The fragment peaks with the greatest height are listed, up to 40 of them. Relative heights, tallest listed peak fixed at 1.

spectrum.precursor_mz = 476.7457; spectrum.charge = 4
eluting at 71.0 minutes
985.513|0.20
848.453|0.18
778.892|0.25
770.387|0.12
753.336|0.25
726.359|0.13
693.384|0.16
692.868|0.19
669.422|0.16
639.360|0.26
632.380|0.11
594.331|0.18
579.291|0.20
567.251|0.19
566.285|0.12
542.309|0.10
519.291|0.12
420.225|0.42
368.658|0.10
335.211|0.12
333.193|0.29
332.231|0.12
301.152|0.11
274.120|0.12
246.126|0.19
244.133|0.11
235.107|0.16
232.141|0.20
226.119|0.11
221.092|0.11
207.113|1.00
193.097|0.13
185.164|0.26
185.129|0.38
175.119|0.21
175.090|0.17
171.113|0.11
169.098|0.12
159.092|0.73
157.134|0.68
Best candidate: IAYGDGVDKHTDLVSWK
Est. probability: 99%
Other possibilities: -
Modified residues: none
Calculated mass: 1902.9476 Da
Matched intensity: 59%
Bond coverage: 9 of 16
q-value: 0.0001
Precursor neutral mass: 1902.954 Da
Peak assignments: y2 (333.193), y3 (420.225), y4 (519.291), y5 (632.380), y7 (848.453), y8 (985.513), y12^2 (692.868), y14^2 (778.892), b2 (185.129), a2 (157.134), internal-YG-CO (193.097), internal-AY-CO (207.113), internal-YG (221.092), internal-AY (235.107), internal-SW-CO (246.126), internal-SW (274.120), imm. W (159.092)

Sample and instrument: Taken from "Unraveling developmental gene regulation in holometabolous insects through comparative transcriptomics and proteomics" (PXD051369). Organism: Bombyx mori. enzyme=trypsin. Fragmentation was carried out by HCD, with Orbitrap Exploris 480 as the instrument.